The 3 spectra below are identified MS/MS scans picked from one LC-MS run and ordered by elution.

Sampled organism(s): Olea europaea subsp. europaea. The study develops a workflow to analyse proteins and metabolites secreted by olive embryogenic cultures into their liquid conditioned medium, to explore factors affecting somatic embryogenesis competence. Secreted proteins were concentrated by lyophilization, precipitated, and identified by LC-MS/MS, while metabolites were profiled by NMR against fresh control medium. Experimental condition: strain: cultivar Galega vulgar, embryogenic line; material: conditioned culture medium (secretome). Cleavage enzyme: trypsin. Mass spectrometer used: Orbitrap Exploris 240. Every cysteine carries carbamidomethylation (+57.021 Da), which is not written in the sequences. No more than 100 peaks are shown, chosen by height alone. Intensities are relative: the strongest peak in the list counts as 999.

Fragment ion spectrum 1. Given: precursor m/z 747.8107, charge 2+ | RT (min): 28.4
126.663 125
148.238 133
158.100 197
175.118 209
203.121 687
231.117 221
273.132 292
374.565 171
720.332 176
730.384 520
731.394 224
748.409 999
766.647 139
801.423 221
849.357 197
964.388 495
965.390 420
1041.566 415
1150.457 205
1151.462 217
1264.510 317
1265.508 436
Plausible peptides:
1. MVNWDEEEASER	0.90
Fragment assignments: 175.118: y1, 203.121: a2, 231.117: b2, 849.357: y7, 964.388: y8, 965.390: y8 iso1, 1150.457: y9, 1151.462: y9 iso1, 1264.510: y10, 1265.508: y10 iso1

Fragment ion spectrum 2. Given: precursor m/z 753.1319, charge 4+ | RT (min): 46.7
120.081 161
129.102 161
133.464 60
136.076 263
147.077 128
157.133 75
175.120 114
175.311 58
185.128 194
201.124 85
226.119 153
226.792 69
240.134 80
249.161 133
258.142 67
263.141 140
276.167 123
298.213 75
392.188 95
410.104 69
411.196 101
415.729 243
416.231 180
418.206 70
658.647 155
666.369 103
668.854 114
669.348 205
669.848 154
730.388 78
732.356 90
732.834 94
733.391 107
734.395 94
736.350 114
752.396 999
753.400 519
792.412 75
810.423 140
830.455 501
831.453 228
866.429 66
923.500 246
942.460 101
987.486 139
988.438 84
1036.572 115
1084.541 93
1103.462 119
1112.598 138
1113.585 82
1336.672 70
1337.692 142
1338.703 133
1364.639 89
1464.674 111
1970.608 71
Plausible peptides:
1. EKPPGMIGILPQNAVTFIDN[+0.9840]HDTGSTQK	0.85
Fragment assignments: 120.081: Imm-F, 129.102: y1-H2O, 240.134: b2-H2O, 258.142: b2, 658.647: y18³⁺, 732.834: y13²⁺, 736.350: y7, 792.412: b8-H2O, 810.423: b8, 923.500: b9, 988.438: y9, 1036.572: b10, 1103.462: y10, 1464.674: y13

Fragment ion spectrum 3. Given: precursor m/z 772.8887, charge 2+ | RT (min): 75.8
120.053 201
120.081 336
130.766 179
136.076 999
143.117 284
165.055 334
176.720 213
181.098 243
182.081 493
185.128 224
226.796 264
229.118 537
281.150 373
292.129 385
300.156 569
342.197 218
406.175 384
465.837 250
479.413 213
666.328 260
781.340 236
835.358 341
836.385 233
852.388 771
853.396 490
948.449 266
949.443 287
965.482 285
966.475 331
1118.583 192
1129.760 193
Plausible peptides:
1. YQNLFDALLDAVY	0.99
Fragment assignments: 120.081: Imm-F, 136.076: Imm-Y, 182.081: y1, 185.128: int(AL), 229.118: int(LD), 281.150: y2, 292.129: b2, 300.156: int(DAL), 406.175: b3, 666.328: b5, 781.340: b6, 835.358: b7-NH3, 852.388: b7, 853.396: b7 iso1, 948.449: b8-NH3, 965.482: b8